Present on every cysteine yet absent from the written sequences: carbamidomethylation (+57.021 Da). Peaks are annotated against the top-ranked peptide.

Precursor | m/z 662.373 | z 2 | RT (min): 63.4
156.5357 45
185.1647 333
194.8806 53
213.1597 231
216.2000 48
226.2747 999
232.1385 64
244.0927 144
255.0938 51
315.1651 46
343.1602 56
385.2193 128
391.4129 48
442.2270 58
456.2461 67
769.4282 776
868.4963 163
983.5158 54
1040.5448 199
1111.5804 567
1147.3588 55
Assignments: 232.1385 = y2; 769.4282 = y7; 385.2193 = y7++; 868.4963 = y8; 983.5158 = y9; 1040.5448 = y10; 1111.5804 = y11; 213.1597 = b2; 456.2461 = b5; 185.1647 = a2; 244.0927 = internal AGD; 343.1602 = internal VAGD
Candidate: IVAGDVPQALQGR [firm]
Modified residues: none
Backbone bonds with an ion: 6 of 12
Species: Chlamydomonas reinhardtii
Residues the ladder does not order: I1-V2, P7-Q11, G12-R13

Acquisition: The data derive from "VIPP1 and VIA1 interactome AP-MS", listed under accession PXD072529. The study covers Synechocystis sp. PCC 6803 and Chlamydomonas reinhardtii. The study identifies interaction partners of the chloroplast protein VIA1 and the thylakoid remodelling factor VIPP1, using FLAG and anti-VIPP1 co-immunoprecipitation with mass spectrometry in Chlamydomonas reinhardtii under standard and high light, in wild type and via1 backgrounds, with bead-only or untagged controls. A FLAG IP of a tagged VIA1 ortholog in Synechocystis sp. PCC 6803 tests conservation. Digitonin lysis, anti-VIPP1 (Protein A Dynabeads) or anti-FLAG M2 immunoprecipitation, SDS-PAGE, in-gel reduction, alkylation and trypsin digestion; nano-LC C18 with Orbitrap Exploris 480 FAIMS DDA or Orbitrap Astral DIA. Experimental condition: extract: co-immunoprecipitation eluate, in-gel trypsin digest. Proteolysis was carried out with trypsin. The spectra were recorded with HCD fragmentation.